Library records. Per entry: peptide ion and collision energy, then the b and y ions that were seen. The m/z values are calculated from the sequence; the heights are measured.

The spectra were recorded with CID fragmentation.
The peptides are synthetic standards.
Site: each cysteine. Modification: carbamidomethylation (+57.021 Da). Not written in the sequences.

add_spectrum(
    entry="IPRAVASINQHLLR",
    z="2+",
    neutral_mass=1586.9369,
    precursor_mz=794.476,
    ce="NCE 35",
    msms={288.203: (57, "y2"), 367.245: (149, "b3"), 401.287: (76, "y3"), 438.282: (110, "b4"), 447.269: (26, "y7 2+"), 525.806: (31, "b10 2+"), 526.304: (36, "y9 2+"), 537.351: (144, "b5"), 538.346: (209, "y4"), 575.838: (34, "y10 2+"), 594.336: (620, "b11 2+"), 608.388: (117, "b6"), 611.357: (49, "y11 2+"), 650.878: (793, "b12 2+"), 666.405: (164, "y5"), 689.407: (999, "y12 2+"), 695.420: (115, "b7"), 707.420: (429, "b13 2+"), 737.934: (491, "y13 2+"), 780.448: (377, "y6"), 808.504: (112, "b8"), 893.532: (180, "y7"), 922.547: (179, "b9"), 980.564: (483, "y8"), 1050.605: (526, "b10"), 1051.601: (939, "y9"), 1150.669: (384, "y10"), 1187.664: (176, "b11"), 1221.706: (939, "y11"), 1300.748: (143, "b12"), 1377.807: (14, "y12"), 1413.833: (461, "b13"), 1474.860: (5, "y13")}
)

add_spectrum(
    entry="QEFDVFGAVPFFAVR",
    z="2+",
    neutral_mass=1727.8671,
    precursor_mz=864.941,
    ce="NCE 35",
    msms={258.108: (8, "b2"), 274.187: (6, "y2"), 345.224: (28, "y3"), 405.177: (23, "b3"), 482.274: (1, "y9 2+"), 492.293: (26, "y4"), 520.204: (26, "b4"), 605.343: (3, "y11 2+"), 619.272: (123, "b5"), 639.361: (11, "y5"), 662.856: (1, "y12 2+"), 736.390: (999, "y13 2+"), 736.414: (999, "y6"), 766.341: (120, "b6"), 800.912: (4, "y14 2+"), 823.362: (28, "b7"), 835.482: (332, "y7"), 894.399: (103, "b8"), 906.520: (100, "y8"), 963.541: (472, "y9"), 993.468: (374, "b9"), 1090.520: (4, "b10"), 1110.609: (529, "y10"), 1209.678: (57, "y11"), 1237.589: (11, "b11"), 1324.705: (40, "y12"), 1384.657: (20, "b12"), 1455.694: (8, "b13"), 1471.773: (35, "y13"), 1554.763: (16, "b14")}
)

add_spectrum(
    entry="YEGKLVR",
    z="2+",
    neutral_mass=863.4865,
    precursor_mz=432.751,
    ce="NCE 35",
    msms={175.119: (62, "y1"), 258.187: (9, "y4 2+"), 274.187: (68, "y2"), 286.698: (188, "y5 2+"), 293.113: (252, "b2"), 296.160: (2, "b5 2+"), 345.695: (8, "b6 2+"), 350.135: (31, "b3"), 351.219: (78, "y6 2+"), 387.271: (231, "y3"), 478.230: (18, "b4"), 515.366: (44, "y4"), 572.388: (999, "y5"), 591.314: (23, "b5"), 690.382: (32, "b6"), 701.430: (61, "y6")}
)

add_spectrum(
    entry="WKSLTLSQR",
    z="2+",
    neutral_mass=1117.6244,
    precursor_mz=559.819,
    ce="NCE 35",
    msms={175.119: (6, "y1"), 252.150: (4, "y4 2+"), 258.152: (1, "b4 2+"), 303.178: (10, "y2"), 308.676: (1, "b5 2+"), 315.182: (119, "b2"), 359.216: (1, "y6 2+"), 365.218: (1, "b6 2+"), 390.210: (61, "y3"), 402.214: (42, "b3"), 408.734: (1, "b7 2+"), 466.780: (110, "y8 2+"), 472.764: (5, "b8 2+"), 503.294: (66, "y4"), 515.298: (32, "b4"), 604.341: (146, "y5"), 616.345: (16, "b5"), 717.425: (160, "y6"), 729.429: (22, "b6"), 804.457: (999, "y7"), 816.461: (9, "b7"), 932.552: (20, "y8"), 944.520: (16, "b8")}
)

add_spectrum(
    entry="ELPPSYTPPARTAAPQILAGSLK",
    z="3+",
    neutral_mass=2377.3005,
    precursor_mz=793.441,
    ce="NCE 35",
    msms={238.147: (1, "y5 2+"), 243.134: (22, "b2"), 260.197: (6, "y2"), 340.187: (20, "b3"), 347.229: (16, "y3"), 404.250: (22, "y4"), 415.261: (3, "y8 2+"), 437.239: (6, "b4"), 463.787: (204, "y9 2+"), 475.287: (34, "y5"), 499.306: (54, "y10 2+"), 524.271: (20, "b5"), 534.824: (10, "y11 2+"), 585.348: (11, "y12 2+"), 588.372: (53, "y6"), 655.841: (23, "b12 2+"), 663.399: (22, "y13 2+"), 687.335: (61, "b6"), 691.359: (53, "b13 2+"), 698.917: (25, "y14 2+"), 701.456: (49, "y7"), 726.878: (92, "b14 2+"), 747.444: (62, "y15 2+"), 775.404: (302, "b15 2+"), 788.383: (4, "b7"), 829.514: (21, "y8"), 846.494: (999, "y17 2+"), 895.975: (20, "b17 2+"), 926.567: (321, "y9"), 928.025: (305, "y18 2+"), 971.541: (84, "y19 2+"), 982.488: (8, "b9"), 988.036: (2, "b19 2+"), 997.604: (184, "y10"), 1016.547: (12, "b20 2+"), 1020.068: (798, "y20 2+"), 1053.525: (20, "b10"), 1060.063: (28, "b21 2+"), 1068.594: (758, "y21 2+"), 1068.641: (758, "y11"), 1116.605: (27, "b22 2+"), 1125.136: (1, "y22 2+"), 1169.689: (25, "y12"), 1209.626: (4, "b11"), 1310.674: (3, "b12"), 1325.790: (3, "y13"), 1381.711: (3, "b13"), 1396.827: (1, "y14"), 1452.748: (4, "b14"), 1493.880: (1, "y15")}
)

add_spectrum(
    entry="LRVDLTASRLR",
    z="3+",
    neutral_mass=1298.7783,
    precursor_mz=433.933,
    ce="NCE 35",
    msms={175.119: (12, "y1"), 185.134: (4, "b3 2+"), 222.656: (1, "y3 2+"), 242.648: (2, "b4 2+"), 266.172: (7, "y4 2+"), 270.192: (5, "b2"), 288.203: (12, "y2"), 299.190: (3, "b5 2+"), 301.690: (3, "y5 2+"), 349.713: (999, "b6 2+"), 352.214: (10, "y6 2+"), 369.261: (2, "b3"), 385.232: (35, "b7 2+"), 408.756: (77, "y7 2+"), 444.304: (3, "y3"), 466.270: (6, "y8 2+"), 484.288: (31, "b4"), 506.799: (17, "b9 2+"), 515.804: (23, "y9 2+"), 531.336: (6, "y4"), 563.341: (6, "b10 2+"), 593.854: (3, "y10 2+"), 597.372: (8, "b5"), 602.373: (8, "y5"), 698.420: (361, "b6"), 703.421: (1, "y6"), 769.457: (15, "b7"), 856.489: (1, "b8"), 931.532: (1, "y8")}
)

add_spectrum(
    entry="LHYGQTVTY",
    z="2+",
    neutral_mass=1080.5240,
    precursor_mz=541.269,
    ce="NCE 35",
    msms={182.081: (223, "y1"), 251.150: (41, "b2"), 283.129: (789, "y2"), 350.674: (1, "b6 2+"), 382.197: (32, "y3"), 400.208: (27, "b7 2+"), 414.214: (23, "b3"), 450.732: (378, "b8 2+"), 471.235: (5, "b4"), 483.245: (93, "y4"), 484.727: (1, "y8 2+"), 599.294: (128, "b5"), 611.304: (5, "y5"), 668.325: (17, "y6"), 700.341: (64, "b6"), 799.410: (999, "b7"), 831.388: (49, "y7"), 900.457: (487, "b8")}
)